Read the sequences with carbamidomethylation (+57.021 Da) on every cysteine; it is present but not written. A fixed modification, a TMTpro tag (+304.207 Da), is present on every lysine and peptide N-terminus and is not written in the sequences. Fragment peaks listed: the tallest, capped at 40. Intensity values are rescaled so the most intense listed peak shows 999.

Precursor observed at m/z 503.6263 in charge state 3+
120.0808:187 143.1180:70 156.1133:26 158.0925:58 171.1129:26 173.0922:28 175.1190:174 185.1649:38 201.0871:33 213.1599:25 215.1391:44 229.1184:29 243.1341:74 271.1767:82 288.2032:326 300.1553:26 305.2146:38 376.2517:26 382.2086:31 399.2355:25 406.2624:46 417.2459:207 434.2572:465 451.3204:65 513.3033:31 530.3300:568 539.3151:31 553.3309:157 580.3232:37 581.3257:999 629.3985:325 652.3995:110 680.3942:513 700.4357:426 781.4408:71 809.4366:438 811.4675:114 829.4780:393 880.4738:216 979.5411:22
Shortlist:
- EFVEAVLELR - 99%
PTMs: only the fixed ones | Molecular formula: C63[13C]7H114N14[15N]2O20 | Calculated mass: 1507.8571 Da | Error: -0.0 ppm | Matched intensity: 97% | Bond coverage: 9 of 9 | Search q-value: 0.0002 | Protein: Core histone macro-H2A.1 (Macroh2a1, Q02874) | Taxon: Rattus norvegicus | Neutral mass: 1507.857 Da
Ion assignments: 120.08 imm(F), 143.12 int AV-CO, 158.09 y(1)-NH3, 171.11 int AV, 173.09 int EA-CO, 175.12 y(1), 185.16 int VL-CO, 201.09 int EA, 213.16 int VL, 215.14 int LE-CO, 229.12 int VE, 243.13 int LE, 271.18 y(2)-NH3, 288.20 y(2), 300.16 int VEA, 305.21 intact tag, 399.24 y(3)-H2O, 406.26 a(1), 417.25 y(3), 434.26 b(1), 513.30 y(4)-NH3, 530.33 y(4), 553.33 a(2), 581.33 b(2), 629.40 y(5), 652.40 a(3), 680.39 b(3), 700.44 y(6), 781.44 a(4), 809.44 b(4), 811.47 y(7)-H2O, 829.48 y(7), 880.47 b(5), 979.54 b(6)

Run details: Sample organism: Rattus norvegicus. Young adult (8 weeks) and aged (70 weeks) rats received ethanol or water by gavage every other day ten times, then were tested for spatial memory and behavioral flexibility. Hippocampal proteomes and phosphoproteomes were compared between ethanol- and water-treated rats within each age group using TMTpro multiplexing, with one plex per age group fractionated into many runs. Digestion: trypsin. The spectra were recorded on Q Exactive HF.